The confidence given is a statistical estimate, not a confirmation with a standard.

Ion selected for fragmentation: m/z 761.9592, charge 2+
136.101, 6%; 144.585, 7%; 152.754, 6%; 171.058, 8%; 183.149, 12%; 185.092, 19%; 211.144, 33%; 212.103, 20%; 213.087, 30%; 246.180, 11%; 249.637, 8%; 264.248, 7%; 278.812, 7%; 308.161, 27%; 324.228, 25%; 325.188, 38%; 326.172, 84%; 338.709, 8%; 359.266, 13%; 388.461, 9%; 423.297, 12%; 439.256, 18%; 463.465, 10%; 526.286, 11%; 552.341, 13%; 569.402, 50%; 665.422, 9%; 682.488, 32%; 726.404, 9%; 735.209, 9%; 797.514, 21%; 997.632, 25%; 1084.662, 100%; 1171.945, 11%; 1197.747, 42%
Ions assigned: 246.18 [y2 +VK] | 359.27 [y3 +L] | 569.40 [y5 +PL] | 682.49 [y6 +L] | 797.51 [y7 +D] | 997.63 [y9 +SI] | 1084.66 [y10 +S] | 1197.75 [y11 +L] | 213.09 [b2 +N(deam)P] | 326.17 [b3 +L] | 439.26 [b4 +L] | 526.29 [b5 +S] | 726.40 [b7 +SI] | 308.16 [b3-H2O] | 185.09 [a2] | 183.15 [int. PL-CO] | 211.14 [int. PL] | 324.23 [int. PLL] | 423.30 [int. PLLV]
Assignment: N(deam)PLLSSIDLPLLVK
Est. probability: 98%
Mods: deamidation on N1 | Formula: C71H123N15O21 | Calculated mass: 1521.9018 Da | Intensity explained: 77% | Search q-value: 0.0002 | Protein match: Uncharacterized protein (Fjoh_3420, A5FEC9) | Protein positions: 262-275 | Taxon: Flavobacterium johnsoniae | Observed mass: 1521.904 Da

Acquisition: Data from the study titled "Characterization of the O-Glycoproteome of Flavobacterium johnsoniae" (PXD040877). This one is from Flavobacterium johnsoniae UW101. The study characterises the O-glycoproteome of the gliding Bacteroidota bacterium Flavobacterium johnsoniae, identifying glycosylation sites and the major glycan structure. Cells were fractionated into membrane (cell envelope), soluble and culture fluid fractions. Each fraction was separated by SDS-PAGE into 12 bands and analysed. Experimental condition: strain: UW101; extract: SDS-PAGE gel bands, trypsin digest. Digestion protease: trypsin. Which instrument? Orbitrap Fusion Lumos.